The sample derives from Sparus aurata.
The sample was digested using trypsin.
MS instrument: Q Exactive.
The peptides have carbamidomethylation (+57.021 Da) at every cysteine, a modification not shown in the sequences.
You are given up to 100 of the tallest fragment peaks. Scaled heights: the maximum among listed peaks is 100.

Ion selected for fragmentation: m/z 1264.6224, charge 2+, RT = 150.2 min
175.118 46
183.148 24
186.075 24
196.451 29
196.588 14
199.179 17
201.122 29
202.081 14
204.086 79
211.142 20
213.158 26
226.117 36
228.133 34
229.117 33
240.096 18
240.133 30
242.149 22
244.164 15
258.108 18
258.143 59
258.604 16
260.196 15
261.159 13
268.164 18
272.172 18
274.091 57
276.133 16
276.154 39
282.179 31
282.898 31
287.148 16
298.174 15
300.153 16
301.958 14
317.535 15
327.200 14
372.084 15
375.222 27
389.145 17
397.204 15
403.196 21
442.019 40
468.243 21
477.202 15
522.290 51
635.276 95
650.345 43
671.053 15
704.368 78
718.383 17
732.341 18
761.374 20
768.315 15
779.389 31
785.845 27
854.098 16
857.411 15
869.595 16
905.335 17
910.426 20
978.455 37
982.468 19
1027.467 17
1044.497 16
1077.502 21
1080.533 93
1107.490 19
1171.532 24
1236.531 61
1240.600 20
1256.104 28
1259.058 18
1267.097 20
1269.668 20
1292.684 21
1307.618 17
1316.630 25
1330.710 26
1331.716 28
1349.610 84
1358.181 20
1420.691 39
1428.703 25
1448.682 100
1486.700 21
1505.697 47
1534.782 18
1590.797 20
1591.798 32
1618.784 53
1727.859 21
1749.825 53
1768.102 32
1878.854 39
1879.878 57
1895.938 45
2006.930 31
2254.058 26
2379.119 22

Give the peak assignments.
y(2) +EK 276.154, y(3) +V 375.222, y(4) +F 522.290, y(5) +Q 650.345, y(6) +E 779.389, y(7) +M 910.426, y(9) +GL 1080.533, y(11) +LV 1292.684, b(5) 635.276, b(8) +ITE 978.455, b(9) +E 1107.490, b(10) +E 1236.531, b(11) +L 1349.610, b(12) +V 1448.682, b(13) +G 1505.697, b(14) +L 1618.784, b(15) +M 1749.825, b(16) +E 1878.854, b(17) +Q 2006.930, b(18)++ +F 1077.502, y(2)-H2O 258.143, y(6)-H2O 761.374, b(2)-NH3 287.148, a(12) 1420.691, a(14) 1590.797, prec-NH3++ 1256.104, MEQ internal 389.145, a(14) isotope 1591.798

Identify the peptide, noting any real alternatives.
1) FRSEDITEEELVGLMEQFVEK: probable, 90%

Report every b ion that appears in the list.
b5, b8, b9, b10, b11, b12, b13, b14, b15, b16, b17 and b18.

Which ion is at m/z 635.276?
The annotation at m/z 635.276 is b(5), which stands for the first 5 residues (FRSED), charge 1+.